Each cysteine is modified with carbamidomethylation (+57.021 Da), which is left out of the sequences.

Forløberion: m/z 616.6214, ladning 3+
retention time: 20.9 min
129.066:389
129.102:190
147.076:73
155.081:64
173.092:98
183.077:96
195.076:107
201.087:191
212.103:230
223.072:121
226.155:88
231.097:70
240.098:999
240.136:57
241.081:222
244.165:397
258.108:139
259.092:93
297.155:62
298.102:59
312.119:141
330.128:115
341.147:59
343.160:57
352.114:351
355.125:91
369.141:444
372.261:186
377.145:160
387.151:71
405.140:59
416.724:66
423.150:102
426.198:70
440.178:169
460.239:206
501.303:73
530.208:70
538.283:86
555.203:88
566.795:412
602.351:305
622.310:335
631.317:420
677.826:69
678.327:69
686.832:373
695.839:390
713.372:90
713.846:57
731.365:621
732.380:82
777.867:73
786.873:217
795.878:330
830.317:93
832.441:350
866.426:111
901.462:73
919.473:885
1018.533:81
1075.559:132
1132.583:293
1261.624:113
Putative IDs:
* EQEAEEGGVSTETEKPK: 99%
PTMs: none | Elemental formula: C75H122N20O34 | Precursor error: -0.5 ppm | Matched intensity: 73% | Bond coverage: 13 of 16 | Taxon: Homo sapiens | Neutral mass: 1846.842 Da
Fragment assignments: 244.17 y2, 372.26 y3, 501.30 y4, 602.35 y5, 832.44 y7, 416.72 y7^2+, 919.47 y8, 460.24 y8^2+, 1018.53 y9, 1075.56 y10, 538.28 y10^2+, 1132.58 y11, 566.80 y11^2+, 1261.62 y12, 631.32 y12^2+, 695.84 y13^2+, 795.88 y15^2+, 258.11 b2, 387.15 b3, 830.32 b8, 129.10 y1-H2O, 226.16 y2-H2O, 901.46 y8-H2O, 622.31 y12-H2O^2+, 686.83 y13-H2O^2+, 786.87 y15-H2O^2+, 240.10 b2-H2O, 241.08 b2-NH3, 369.14 b3-H2O, 440.18 b4-H2O, 173.09 internal-EA-CO, 183.08 internal-EA-H2O, 201.09 internal-EA, 231.10 internal-TE, 259.09 internal-EE, 312.12 internal-EAE-H2O, 330.13 internal-EAE, 343.16 internal-EGGV

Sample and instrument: This one is from Homo sapiens. Tandem mass spectra were obtained by HCD.